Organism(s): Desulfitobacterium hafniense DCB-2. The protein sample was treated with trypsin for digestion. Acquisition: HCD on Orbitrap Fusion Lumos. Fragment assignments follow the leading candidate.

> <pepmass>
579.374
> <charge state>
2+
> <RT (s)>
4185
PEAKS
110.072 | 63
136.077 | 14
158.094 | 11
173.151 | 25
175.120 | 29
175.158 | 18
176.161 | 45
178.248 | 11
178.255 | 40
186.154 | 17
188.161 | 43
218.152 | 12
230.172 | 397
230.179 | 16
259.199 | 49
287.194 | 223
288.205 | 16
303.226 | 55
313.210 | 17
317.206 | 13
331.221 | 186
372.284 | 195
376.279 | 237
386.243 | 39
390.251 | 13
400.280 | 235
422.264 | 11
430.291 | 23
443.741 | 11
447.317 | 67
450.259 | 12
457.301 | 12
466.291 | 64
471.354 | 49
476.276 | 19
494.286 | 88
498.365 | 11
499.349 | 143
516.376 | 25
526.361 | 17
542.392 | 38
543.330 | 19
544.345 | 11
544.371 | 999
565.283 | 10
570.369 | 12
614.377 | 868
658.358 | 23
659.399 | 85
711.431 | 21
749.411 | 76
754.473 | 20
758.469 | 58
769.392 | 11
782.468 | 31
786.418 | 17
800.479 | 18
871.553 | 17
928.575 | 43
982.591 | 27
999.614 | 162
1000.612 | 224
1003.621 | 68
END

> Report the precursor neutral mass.
Evaluating 2 × (m/z − 1.00728) gives 1156.733 Da.

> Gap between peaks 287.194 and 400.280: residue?
A residue mass of 113.084, that of leucine or isoleucine (L/I), matches the observed gap of 113.086.

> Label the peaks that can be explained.
y1 376.279
y2 447.317
y3 544.371
y4 659.399
y5 758.469
y6 871.553
b1 287.194
b2 400.280
b3 499.349
b4 614.377
b5 711.431
b6 782.468
y2-NH3 430.291
y3-H2O 526.361
a1 259.199
a2 372.284
a3 471.354
a6 754.473
precursor-H2O(2+) 570.369
intact tag 230.172

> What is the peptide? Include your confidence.
- [TMT6plex]-GIVDPAK[TMT6plex] [firm, 99%]

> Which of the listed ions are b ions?
b1, b2, b3, b4, b5 and b6.

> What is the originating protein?
Chaperonin GroEL (groEL, B8FNT7), residues 489 to 495; the same sequence is also encoded elsewhere (other genes: 1).

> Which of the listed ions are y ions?
y1, y2, y3, y4, y5 and y6.